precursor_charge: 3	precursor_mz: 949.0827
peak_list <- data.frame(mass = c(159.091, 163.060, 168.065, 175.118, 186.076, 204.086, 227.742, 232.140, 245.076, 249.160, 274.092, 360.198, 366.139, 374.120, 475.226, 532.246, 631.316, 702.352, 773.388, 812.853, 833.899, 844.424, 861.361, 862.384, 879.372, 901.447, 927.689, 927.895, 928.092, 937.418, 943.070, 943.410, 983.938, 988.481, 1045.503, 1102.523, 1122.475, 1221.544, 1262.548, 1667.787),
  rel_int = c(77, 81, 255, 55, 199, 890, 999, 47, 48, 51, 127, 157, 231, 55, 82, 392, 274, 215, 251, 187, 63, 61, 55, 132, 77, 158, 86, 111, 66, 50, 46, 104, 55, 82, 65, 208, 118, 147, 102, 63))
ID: LYDEETQGWVSSSTC[Carbamidomethyl]GGSGAAAVGDQGR - secure, 99%
PTMs: carbamidomethylation on C15
Theoretical neutral mass: 2844.2257 Da
Error: +0.2 ppm
Matched intensity: 51%
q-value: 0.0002
Observed mass: 2844.226 Da
Order taken from the database: L1-Q7, G8-W9, S11-T14
Peak identities:
  175.118 y1
  232.140 y2
  360.198 y3
  475.226 y4
  532.246 y5
  631.316 y6
  702.352 y7
  773.388 y8
  844.424 y9
  901.447 y10
  988.481 y11
  1045.503 y12
  1102.523 y13
  1262.548 y14
  812.853 y18++
  862.384 y19++
  983.938 y21++
  879.372 b7
  1122.475 b9
  1221.544 b10
  861.361 b7-H2O
  249.160 a2
  943.070 parent-H2O+++
  943.410 parent-NH3+++
  245.076 int(DE)
  374.120 int(DEE)
  159.091 imm. W

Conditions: Cleaved with trypsin. Fragmentation was carried out by HCD.